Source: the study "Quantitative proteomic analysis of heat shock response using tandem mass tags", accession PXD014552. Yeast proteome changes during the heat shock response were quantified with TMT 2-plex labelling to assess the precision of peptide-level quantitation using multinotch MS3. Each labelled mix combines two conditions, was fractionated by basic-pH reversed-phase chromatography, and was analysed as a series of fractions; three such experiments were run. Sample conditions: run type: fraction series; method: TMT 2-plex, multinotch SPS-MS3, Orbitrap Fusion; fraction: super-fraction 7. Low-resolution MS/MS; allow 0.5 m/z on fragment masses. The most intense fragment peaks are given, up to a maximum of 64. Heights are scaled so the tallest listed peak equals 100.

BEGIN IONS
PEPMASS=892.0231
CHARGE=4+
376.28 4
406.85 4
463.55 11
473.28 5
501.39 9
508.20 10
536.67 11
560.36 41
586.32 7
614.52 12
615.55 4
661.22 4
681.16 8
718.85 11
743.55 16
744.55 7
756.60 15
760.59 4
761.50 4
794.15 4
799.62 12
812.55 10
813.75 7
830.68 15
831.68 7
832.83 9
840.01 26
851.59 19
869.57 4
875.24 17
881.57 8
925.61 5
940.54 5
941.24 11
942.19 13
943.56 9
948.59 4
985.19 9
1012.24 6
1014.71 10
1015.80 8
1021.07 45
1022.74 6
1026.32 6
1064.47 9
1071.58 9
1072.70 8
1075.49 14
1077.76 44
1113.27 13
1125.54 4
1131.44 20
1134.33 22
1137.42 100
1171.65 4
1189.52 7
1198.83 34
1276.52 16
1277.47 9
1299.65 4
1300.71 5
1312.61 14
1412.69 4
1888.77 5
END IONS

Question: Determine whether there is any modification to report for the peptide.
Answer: Yep: a TMT 6/10/11-plex tag on the N-terminus, carbamidomethylation on C14, a TMT 6/10/11-plex tag on K17, a TMT 6/10/11-plex tag on K23 and a TMT 6/10/11-plex tag on K25.

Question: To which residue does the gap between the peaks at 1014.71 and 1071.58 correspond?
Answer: Delta = 56.87; match: glycine (G) (residue mass 57.02).

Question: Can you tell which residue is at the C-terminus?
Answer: It is lysine (K).

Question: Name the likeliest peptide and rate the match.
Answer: [TMT6plex]-LSAIESLAGVEILC[Carbamidomethyl]SDK[TMT6plex]TGTLTK[TMT6plex]NK[TMT6plex]
Confidence: firm, 99%
Other contenders: n/a

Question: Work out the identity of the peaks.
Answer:
mz,ion
376.28,y1
948.59,y4
661.22,y8 2+
840.01,y9 2+
940.54,y11 2+
1021.07,y12 2+
681.16,y12 3+
718.85,y13 3+
756.60,y14 3+
799.62,y15 3+
1276.52,y17 2+
851.59,y17 3+
875.24,y18 3+
501.39,b3
614.52,b4
743.55,b5
943.56,b7
1014.71,b8
1071.58,b9
536.67,b9 2+
1299.65,b11
812.55,b6-H2O
925.61,b7-H2O
830.68,b6 or y3-NH3
615.55,b4 M+1
744.55,b5 M+1
1015.80,b8 M+1

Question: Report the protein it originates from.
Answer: Plasma membrane ATPase 1 (PMA1, P05030), residues 363 to 387 (not unique: other genes encoding it, 1).